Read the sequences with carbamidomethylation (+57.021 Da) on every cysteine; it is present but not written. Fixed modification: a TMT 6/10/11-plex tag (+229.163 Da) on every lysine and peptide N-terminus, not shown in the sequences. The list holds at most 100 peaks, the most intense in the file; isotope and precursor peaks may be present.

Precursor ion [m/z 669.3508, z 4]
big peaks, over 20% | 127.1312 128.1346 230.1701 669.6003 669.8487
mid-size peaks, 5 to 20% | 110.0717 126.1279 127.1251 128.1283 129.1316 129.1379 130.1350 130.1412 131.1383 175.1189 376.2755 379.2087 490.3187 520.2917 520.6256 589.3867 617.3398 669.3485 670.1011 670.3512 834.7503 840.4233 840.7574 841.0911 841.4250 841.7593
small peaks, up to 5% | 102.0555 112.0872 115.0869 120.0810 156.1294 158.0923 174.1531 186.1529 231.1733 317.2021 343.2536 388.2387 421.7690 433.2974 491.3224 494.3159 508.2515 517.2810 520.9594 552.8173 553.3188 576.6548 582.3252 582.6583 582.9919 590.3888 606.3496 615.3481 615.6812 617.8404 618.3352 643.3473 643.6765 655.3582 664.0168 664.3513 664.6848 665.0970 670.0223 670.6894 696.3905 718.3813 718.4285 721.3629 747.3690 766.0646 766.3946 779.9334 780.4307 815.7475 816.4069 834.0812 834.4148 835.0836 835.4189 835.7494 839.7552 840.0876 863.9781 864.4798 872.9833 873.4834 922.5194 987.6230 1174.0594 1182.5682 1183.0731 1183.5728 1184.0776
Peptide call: SAETEKEMANMKEEFGR - 99%
PTMs: only the fixed ones
Monoisotopic mass: 2673.3711 Da
Error: +1.1 ppm
Explained intensity: 61%
Bond coverage: 10 of 16
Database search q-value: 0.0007
From protein: Myosin-6 (Myh6, Q02566)
Organism: Mus musculus
Observed mass: 2673.374 Da
Annotation: 102.0555 [E immonium] | 112.0872 [R-NH3 immonium] | 120.0810 [F immonium] | 126.1279 [tag reporter] | 127.1251 [tag reporter] | 127.1312 [tag reporter] | 128.1283 [tag reporter] | 128.1346 [tag reporter] | 129.1316 [tag reporter] | 129.1379 [tag reporter] | 130.1350 [tag reporter] | 130.1412 [tag reporter] | 131.1383 [tag reporter] | 158.0923 [y1-NH3] | 175.1189 [y1] | 230.1701 [cleaved tag] | 231.1733 [cleaved tag isotope] | 317.2021 [b1] | 379.2087 [y3] | 388.2387 [b2] | 508.2515 [y4] | 517.2810 [b3] | 552.8173 [b6^2] | 553.3188 [b6^2 isotope] | 617.3398 [b7^2] | 617.8404 [b7^2 isotope] | 643.3473 [y12^3] | 643.6765 [y12^3 isotope] | 665.0970 [precursor-NH3^4] | 669.3485 [precursor^4] | 669.6003 [precursor^4 isotope] | 669.8487 [precursor^4 2nd isotope] | 670.1011 [precursor^4 3rd isotope] | 718.3813 [b9^2] | 721.3629 [y10^2] | 747.3690 [b5] | 766.0646 [b14^3] | 766.3946 [b14^3 isotope]

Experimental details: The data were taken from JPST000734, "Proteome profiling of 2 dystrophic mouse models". Taxon: Mus musculus. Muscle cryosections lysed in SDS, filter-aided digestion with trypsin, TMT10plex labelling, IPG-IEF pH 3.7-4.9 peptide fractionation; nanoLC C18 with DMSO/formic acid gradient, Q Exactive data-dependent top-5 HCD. Digestion of the proteins employed trypsin. Acquisition: HCD on Q Exactive.